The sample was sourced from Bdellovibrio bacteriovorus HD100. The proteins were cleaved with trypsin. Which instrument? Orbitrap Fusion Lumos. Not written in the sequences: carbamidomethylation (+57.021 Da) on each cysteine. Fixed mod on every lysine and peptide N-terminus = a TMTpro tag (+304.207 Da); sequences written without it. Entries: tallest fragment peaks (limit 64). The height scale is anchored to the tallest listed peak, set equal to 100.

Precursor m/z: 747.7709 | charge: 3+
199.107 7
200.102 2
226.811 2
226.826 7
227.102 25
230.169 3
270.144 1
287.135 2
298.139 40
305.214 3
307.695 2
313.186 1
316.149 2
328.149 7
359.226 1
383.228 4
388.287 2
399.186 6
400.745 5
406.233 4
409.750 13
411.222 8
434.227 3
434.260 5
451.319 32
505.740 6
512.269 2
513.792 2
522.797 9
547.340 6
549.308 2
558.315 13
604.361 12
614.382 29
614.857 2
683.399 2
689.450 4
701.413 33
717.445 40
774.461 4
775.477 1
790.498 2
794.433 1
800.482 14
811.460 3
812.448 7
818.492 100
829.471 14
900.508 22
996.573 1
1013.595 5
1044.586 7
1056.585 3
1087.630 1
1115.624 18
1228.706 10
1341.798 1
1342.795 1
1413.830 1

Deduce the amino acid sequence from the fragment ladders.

Precursor m/z 747.7709, charge 3+, neutral mass 2240.291 Da.

y series, read from the C-terminus, beginning at water plus a proton (19.018):
y1 451.319: +432.301 = K(+304.21)
y2 614.382: +163.063 = Y
y3 701.413: +87.031 = S
y4 829.471: +128.058 = Q
y5 900.508: +71.037 = A
y6 1013.595: +113.087 = L/I
Gap from the last y ion to MH+: 1227.70 = a gap, left open

b ions: N-terminus first, starting mass one proton (1.007):
b1 434.260: +433.253 = E with the terminal +304.21
b2 547.340: +113.080 = L/I
b3 604.361: +57.021 = G
b4 717.445: +113.084 = L/I
b5 818.492: +101.047 = T
b7 1044.586: +226.094 = a gap consistent with E + P
b8 1115.624: +71.038 = A
b9 1228.706: +113.082 = L/I
b10 1341.798: +113.092 = L/I

Sequence with mass gaps: ELGLT{226.094}ALLAQSYK. Any L could be I.

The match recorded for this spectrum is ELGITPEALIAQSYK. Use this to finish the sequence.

226.094 = PE (calculated 226.095)
Calculated mass 2240.291 Da; observed 2240.291 Da.

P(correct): 99%
Identified fragments: [(451.319, "y1"), (614.382, "y2"), (307.695, "y2²⁺"), (701.413, "y3"), (829.471, "y4"), (900.508, "y5"), (1013.595, "y6"), (434.260, "b1"), (547.340, "b2"), (604.361, "b3"), (717.445, "b4"), (818.492, "b5"), (1044.586, "b7"), (1115.624, "b8"), (1228.706, "b9"), (1341.798, "b10"), (683.399, "y3-H2O"), (811.460, "y4-H2O"), (812.448, "y4-NH3"), (406.233, "y4-H2O²⁺"), (996.573, "y6-NH3"), (800.482, "b5-H2O"), (689.450, "a4"), (790.498, "a5"), (1087.630, "a8"), (199.107, "internal-TP"), (200.102, "internal-AQ"), (227.102, "internal-PE"), (287.135, "internal-AQS"), (298.139, "internal-PEA"), (313.186, "internal-IAQ"), (328.149, "internal-TPE"), (399.186, "internal-TPEA"), (411.222, "internal-PEAL"), (305.214, "cleaved tag"), (1342.795, "b10 iso1")]